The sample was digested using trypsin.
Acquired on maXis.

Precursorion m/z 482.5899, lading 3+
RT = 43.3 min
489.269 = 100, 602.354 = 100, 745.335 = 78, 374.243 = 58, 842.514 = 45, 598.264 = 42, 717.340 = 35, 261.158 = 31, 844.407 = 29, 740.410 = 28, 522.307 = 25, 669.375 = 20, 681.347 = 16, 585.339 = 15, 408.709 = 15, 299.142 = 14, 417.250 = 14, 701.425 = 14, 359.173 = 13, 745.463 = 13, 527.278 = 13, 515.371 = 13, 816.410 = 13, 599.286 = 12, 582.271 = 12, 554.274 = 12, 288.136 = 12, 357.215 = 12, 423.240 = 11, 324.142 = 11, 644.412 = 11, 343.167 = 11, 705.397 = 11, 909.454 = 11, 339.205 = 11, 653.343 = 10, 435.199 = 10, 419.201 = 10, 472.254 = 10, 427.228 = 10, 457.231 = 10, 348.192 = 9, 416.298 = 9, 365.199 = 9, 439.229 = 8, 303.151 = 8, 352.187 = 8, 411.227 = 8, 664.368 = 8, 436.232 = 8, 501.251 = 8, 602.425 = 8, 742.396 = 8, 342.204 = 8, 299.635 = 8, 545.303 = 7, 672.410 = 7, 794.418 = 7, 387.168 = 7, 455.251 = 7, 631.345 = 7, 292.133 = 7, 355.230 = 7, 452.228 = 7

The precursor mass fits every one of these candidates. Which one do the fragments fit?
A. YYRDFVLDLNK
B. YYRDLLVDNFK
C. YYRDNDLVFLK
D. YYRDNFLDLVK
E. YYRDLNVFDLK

The answer is A. Counting the matched b and y ions gives 9 for A, 2 for B, 2 for C, 2 for D and 2 for E.

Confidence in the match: confident
Fragment ions: 261.158 (y2); 299.142 (a2); 299.635 (b4++); 342.204 (int LDL); 357.215 (y3-NH3); 374.243 (y3); 435.199 (int YRD); 489.269 (y4); 582.271 (int YRDF); 598.264 (b4); 602.354 (y5); 701.425 (y6); 717.340 (a5); 745.335 (b5); 816.410 (a6); 844.407 (b6)